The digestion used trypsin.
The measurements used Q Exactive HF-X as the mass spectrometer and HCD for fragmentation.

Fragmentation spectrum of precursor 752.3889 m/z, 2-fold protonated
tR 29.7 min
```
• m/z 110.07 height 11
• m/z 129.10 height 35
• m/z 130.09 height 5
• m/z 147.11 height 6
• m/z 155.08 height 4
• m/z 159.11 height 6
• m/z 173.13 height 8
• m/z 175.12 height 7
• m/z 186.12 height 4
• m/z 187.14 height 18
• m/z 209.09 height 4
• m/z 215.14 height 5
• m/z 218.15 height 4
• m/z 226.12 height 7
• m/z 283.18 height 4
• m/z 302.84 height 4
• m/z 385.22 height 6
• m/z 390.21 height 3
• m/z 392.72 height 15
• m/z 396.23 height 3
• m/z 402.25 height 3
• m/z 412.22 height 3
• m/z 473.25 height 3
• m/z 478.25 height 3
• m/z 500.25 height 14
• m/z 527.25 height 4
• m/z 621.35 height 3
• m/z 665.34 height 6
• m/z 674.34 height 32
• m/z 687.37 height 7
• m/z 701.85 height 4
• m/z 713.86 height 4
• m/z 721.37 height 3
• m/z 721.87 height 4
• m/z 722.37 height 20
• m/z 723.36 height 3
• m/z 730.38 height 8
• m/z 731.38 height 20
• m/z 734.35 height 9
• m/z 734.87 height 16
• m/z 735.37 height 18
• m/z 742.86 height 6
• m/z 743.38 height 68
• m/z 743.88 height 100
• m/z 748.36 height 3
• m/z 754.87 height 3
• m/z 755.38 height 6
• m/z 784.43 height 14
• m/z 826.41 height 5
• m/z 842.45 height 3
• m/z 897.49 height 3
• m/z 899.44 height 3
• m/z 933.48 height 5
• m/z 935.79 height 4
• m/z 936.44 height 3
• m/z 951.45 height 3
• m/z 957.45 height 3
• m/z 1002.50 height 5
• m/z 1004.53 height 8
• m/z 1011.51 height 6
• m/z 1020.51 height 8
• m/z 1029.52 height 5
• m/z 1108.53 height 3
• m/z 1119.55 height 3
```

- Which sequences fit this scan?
  RVEDLQREMATR
Certainty: confident

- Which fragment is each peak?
  743.88 is precursor-NH3++ | 743.38 is precursor-H2O++ | 674.34 is y11++ | 500.25 is b4+ | 1004.53 is y8+ | 175.12 is y1+ | 665.34 is b11++ | 385.22 is b3+ | 478.25 is y4+ | 897.49 is b7+ | 1119.55 is y9+